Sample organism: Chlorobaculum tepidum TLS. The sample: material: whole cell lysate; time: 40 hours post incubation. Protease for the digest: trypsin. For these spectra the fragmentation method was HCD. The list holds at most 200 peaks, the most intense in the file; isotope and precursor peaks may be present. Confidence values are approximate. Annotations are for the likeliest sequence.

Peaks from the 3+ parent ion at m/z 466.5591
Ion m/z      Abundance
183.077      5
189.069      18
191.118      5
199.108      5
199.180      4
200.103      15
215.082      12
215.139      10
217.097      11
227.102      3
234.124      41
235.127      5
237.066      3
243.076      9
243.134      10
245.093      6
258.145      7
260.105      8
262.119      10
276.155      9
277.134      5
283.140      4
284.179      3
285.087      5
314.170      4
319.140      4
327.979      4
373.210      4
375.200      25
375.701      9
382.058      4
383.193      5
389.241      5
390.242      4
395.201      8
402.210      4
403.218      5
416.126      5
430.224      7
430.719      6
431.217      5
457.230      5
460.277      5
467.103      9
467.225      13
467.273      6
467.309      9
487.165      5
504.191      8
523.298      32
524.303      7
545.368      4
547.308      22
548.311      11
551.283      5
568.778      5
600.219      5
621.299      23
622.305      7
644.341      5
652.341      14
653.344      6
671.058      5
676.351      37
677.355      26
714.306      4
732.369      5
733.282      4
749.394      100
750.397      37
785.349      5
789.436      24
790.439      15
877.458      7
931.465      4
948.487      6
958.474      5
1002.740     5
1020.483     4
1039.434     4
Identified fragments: 523.298 y4, 652.341 y5 +E, 749.394 y6 +P, 375.200 y6++, 877.458 y7 +Q, 948.487 y8 +A, 568.778 y10++ +GM, 262.119 b2 +NF, 319.140 b3 +G, 732.369 y6-NH3, 430.224 y7-H2O++, 430.719 y7-NH3++, 931.465 y8-NH3, 245.093 b2-NH3, 504.191 b5-NH3, 234.124 a2, 189.069 int(GM), 199.108 int(PE-CO), 200.103 int(AQ), 227.102 int(PE), 260.105 int(GMA), 235.127 a2 13C, 375.701 y6++ 13C, 431.217 y7-NH3++ 13C, 524.303 y4 13C, 653.344 y5 13C, 750.397 y6 13C
Call: NFGMAQPEGYRK
Reliability: confident
Modified residues: none
Formula: C61H92N18O18S
Calculated monoisotopic mass: 1396.6558 Da
Mass error: -0.2 ppm
Matched intensity: 48%
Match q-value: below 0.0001
Organism: Chlorobaculum tepidum
Neutral mass: 1396.655 Da
Probably co-isolated: AAIESALEK, charge 2, m/z 466.26; its peaks: 276.155 y2, 389.241 y3, 460.277 y4, 547.308 y5, 676.351 y6, 789.436 y7